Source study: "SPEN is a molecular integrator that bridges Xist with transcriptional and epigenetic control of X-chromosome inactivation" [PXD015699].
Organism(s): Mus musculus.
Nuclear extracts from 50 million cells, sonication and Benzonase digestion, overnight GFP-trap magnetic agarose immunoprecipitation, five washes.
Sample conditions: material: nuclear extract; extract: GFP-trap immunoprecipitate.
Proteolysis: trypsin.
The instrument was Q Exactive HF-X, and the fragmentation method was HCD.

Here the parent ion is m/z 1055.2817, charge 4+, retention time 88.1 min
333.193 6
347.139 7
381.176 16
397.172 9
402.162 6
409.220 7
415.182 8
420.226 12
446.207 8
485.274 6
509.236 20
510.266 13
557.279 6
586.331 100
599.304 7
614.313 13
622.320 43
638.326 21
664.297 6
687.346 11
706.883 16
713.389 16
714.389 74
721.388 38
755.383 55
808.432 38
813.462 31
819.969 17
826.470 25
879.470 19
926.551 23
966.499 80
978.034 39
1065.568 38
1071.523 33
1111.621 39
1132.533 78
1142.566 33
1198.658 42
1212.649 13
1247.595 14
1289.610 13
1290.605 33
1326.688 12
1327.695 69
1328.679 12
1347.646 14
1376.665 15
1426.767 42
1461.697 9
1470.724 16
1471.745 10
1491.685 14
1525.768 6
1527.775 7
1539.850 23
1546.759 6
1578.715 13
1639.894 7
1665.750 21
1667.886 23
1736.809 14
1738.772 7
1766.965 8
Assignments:
333.193: y2
420.226: y3
557.279: y4
755.383: y6
1071.523: y9
1142.566: y10
1289.610: y11
1376.665: y12
1491.685: y13
1578.715: y14
1665.750: y15
1736.809: y16
1132.533: y21(2+)
1290.605: y24(2+)
485.274: b4
614.313: b5
713.389: b6
826.470: b7
706.883: b12(2+)
819.969: b14(2+)
978.034: b17(2+)
415.182: int(PSET)
599.304: int(PSETLA)
Proposed peptides:
* KDLQEVIELTKDLLSTQPSETLASSDSFASTQPTHSWK, 0.99
Molecular formula: C184H293N47O66; Monoisotopic mass: 4217.1016 Da; Matched intensity: 33%; Backbone bonds with an ion: 19 of 37; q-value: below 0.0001; Source protein: Survival of motor neuron-related-splicing factor 30 (Smndc1, Q8BGT7); Position in protein: 37-74; Organism: Mus musculus; Measured neutral mass: 4217.098 Da